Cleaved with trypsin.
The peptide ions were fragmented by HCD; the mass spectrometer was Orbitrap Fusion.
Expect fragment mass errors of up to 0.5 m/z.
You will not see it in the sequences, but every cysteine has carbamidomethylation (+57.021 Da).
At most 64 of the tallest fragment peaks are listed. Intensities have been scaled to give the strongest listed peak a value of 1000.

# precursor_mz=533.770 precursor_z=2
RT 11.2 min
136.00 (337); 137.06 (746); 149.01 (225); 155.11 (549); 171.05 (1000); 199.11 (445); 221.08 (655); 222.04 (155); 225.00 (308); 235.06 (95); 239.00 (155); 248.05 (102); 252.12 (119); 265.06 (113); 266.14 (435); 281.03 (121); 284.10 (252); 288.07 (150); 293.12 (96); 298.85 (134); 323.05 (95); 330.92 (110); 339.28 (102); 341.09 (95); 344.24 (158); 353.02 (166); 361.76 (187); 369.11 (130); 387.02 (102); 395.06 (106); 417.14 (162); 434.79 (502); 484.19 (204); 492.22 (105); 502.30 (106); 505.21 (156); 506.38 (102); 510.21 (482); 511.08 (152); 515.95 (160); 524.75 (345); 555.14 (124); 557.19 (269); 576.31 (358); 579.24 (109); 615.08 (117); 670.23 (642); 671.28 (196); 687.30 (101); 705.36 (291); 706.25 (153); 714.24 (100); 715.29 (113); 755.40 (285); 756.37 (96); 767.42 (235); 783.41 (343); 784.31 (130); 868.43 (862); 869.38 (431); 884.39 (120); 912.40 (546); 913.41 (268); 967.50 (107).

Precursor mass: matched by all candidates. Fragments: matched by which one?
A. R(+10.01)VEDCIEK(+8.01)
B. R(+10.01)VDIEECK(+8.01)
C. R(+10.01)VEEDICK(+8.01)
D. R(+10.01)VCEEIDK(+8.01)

Best fit: A
The number of matched b and y ions is 9 for A, 4 for B, 5 for C and 4 for D.

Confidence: very strong, 99%
Matched peaks: 137.06 = y1-H2O+; 155.11 = y1+; 248.05 = b2-H2O+; 266.14 = b2+; 284.10 = y2+; 395.06 = b3+; 492.22 = b4-H2O+; 510.21 = b4+; 511.08 = b4+ isotope; 524.75 = parent-H2O++; 557.19 = y4+; 670.23 = b5+; 671.28 = b5+ isotope; 783.41 = b6+; 884.39 = a7+; 912.40 = b7+; 913.41 = b7+ isotope